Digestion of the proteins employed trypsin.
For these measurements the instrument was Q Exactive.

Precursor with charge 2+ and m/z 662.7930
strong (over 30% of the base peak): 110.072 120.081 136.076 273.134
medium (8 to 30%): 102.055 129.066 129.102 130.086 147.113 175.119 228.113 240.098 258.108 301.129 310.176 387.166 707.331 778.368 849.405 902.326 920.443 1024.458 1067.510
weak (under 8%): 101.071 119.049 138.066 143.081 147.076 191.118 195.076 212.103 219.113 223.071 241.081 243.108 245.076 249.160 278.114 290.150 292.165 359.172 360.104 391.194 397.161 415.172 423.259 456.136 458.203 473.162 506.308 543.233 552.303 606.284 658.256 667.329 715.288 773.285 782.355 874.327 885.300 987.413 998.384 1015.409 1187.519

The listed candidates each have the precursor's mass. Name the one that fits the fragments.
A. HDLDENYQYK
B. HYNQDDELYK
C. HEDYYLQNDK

HYNQDDELYK, listed as B.

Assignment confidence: 99%
Fragment matches: 110.072: immonium H, 136.076: immonium Y, 273.134: a2, 147.113: y1, 301.129: b2, 310.176: y2, 129.102: y1-18, 902.326: b7, 130.086: y1-17, 102.055: immonium E, 1024.458: y8, 773.285: b6, 397.161: b3-18, 1187.519: y9, 1015.409: b8, 552.303: y4, 987.413: a8, 243.108: internal NQ, 423.259: y3, 885.300: b7-17, 667.329: y5, 543.233: b4, 360.104: internal DDE, 245.076: internal DE, 292.165: y2-18, 658.256: b5, 998.384: b8-17, 782.355: y6, 101.071: immonium Q, 473.162: internal NQDD, 874.327: a7, 278.114: internal YN, 415.172: b3